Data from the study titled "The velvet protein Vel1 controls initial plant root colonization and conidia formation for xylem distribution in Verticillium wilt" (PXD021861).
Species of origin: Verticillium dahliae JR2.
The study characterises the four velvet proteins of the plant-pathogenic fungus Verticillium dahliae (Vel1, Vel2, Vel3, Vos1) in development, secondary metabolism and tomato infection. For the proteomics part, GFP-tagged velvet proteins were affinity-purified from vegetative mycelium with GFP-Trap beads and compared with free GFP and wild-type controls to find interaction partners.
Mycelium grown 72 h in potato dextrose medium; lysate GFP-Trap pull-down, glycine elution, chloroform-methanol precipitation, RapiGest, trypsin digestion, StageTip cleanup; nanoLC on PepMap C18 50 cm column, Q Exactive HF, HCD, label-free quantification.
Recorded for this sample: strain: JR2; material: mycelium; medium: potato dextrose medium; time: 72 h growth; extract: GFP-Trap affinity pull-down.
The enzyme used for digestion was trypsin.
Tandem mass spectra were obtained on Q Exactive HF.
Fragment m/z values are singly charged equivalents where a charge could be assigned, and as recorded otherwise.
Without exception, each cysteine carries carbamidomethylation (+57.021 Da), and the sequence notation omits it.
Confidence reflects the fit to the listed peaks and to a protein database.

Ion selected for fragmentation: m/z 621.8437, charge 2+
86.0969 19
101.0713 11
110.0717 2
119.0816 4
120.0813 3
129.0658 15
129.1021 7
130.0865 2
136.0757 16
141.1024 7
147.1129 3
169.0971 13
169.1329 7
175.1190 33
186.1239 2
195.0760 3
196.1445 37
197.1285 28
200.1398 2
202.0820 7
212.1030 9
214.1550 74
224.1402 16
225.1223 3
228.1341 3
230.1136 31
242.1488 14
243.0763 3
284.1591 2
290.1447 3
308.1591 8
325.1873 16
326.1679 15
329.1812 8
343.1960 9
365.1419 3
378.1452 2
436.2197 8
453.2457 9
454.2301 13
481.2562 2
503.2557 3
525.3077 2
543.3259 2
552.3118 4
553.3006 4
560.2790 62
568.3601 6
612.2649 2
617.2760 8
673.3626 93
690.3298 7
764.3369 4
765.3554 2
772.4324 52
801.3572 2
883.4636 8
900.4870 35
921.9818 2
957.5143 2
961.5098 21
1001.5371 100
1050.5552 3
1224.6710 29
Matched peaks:
175.1190,y1 +R
290.1447,y2 +D
503.2557,y4 +NV
560.2790,y5 +G
673.3626,y6 +L
772.4324,y7 +V
900.4870,y8 +Q
1001.5371,y9 +T
242.1488,b2 +QI
343.1960,b3 +T
883.4636,y8-NH3
224.1402,b2-H2O
225.1223,b2-NH3
325.1873,b3-H2O
326.1679,b3-NH3
453.2457,b4-H2O
454.2301,b4-NH3
552.3118,b5-H2O
553.3006,b5-NH3
1050.5552,b10-H2O
101.0713,a1
214.1550,a2
200.1398,internal-QV-CO
212.1030,internal-TQ-H2O
228.1341,internal-QV
230.1136,internal-TQ
329.1812,internal-TQV
86.0969,Imm-L/I
Best match: QITQVLGNVDR (prob. 99%)
Modifications: none | Formula: C52H91N17O18 | Precursor mass error: +0.0 ppm | Explained intensity: 70% | Bond coverage: 8 of 10 | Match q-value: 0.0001 | Species: Verticillium dahliae | Precursor neutral mass: 1241.673 Da | Order not shown by the fragments: Q1-I2, N8-V9